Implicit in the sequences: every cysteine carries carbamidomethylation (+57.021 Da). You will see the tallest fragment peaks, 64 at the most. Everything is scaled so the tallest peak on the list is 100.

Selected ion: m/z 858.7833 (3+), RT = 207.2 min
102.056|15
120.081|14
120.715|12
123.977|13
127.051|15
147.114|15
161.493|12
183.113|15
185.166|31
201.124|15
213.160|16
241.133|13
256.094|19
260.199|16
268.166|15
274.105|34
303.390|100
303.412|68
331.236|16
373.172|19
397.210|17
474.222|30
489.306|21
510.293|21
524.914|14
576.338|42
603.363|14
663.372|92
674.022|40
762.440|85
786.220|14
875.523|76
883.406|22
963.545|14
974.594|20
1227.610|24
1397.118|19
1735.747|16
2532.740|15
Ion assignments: 147.114 -> y1+, 260.199 -> y2+, 331.236 -> y3+, 489.306 -> y5+, 576.338 -> y6+, 663.372 -> y7+, 762.440 -> y8+, 875.523 -> y9+, 974.594 -> y10+, 274.105 -> b3+, 373.172 -> b4+, 474.222 -> b5+, 127.051 -> b2-H2O+, 256.094 -> b3-H2O+, 183.113 -> int VT-H2O, 185.166 -> int VI-CO, 201.124 -> int VT, 213.160 -> int VI, 268.166 -> int PGI, 397.210 -> int PGIE, 510.293 -> int PGIEI, 102.056 -> immonium E, 120.081 -> immonium F
Best hit: GSEVTPFPGIEIDEEVIVSSTGALK (near certain)
Chemical formula: C114H184N26O41 | Backbone bonds with an ion: 12 of 24 | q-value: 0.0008 | Organism: Drosophila melanogaster

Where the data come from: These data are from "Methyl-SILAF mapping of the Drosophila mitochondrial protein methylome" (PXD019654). Sampled organism(s): Drosophila melanogaster. The sample was digested using trypsin. Fragmentation used: HCD.